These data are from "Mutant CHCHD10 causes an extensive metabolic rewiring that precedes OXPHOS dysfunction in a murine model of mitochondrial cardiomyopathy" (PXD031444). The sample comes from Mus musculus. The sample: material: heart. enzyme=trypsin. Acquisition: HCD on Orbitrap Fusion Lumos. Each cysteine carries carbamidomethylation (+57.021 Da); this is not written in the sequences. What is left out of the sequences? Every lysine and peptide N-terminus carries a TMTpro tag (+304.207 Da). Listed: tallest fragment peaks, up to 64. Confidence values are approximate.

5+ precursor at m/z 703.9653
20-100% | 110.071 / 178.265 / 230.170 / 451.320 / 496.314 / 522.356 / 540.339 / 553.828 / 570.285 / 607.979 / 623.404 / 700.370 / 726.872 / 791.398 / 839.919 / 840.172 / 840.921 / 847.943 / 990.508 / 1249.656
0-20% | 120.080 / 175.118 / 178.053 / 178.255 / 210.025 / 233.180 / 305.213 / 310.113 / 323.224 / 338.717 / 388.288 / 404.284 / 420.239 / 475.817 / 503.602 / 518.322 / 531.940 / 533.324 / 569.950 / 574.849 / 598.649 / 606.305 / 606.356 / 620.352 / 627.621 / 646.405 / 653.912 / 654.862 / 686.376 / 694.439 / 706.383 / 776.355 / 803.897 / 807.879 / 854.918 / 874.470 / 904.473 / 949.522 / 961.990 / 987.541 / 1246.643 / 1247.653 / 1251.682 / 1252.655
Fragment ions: 451.320: y1 +K, 522.356: y2 +A, 496.314: y6^2, 553.828: y7^2 +D, 726.872: y10^2 +CAD, 791.398: y11^2 +E, 847.943: y12^2 +L, 904.473: y13^2 +L, 961.990: y14^2 +D, 990.508: y15^2 +G, 404.284: b1 +V, 518.322: b2 +N, 475.817: b3^2 +K, 540.339: b4^2 +E, 620.352: b5^2 +C, 700.370: b6^2 +C, 531.940: b8^3 +HG, 854.918: b9^2 +D, 570.285: b9^3, 607.979: b10^3 +L, 310.113: int(HGD), 110.071: imm H, 305.213: cleaved tag
Candidate sequences: {"VNKECCHGDLLECADDRAELAK": 0.99}
Formula: C128[13C]21H246N36[15N]6O48S3
Error: +3.2 ppm
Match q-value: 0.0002
Measured neutral mass: 3514.790 Da
Residues whose order the peaks leave open: C13-D15, R17-L20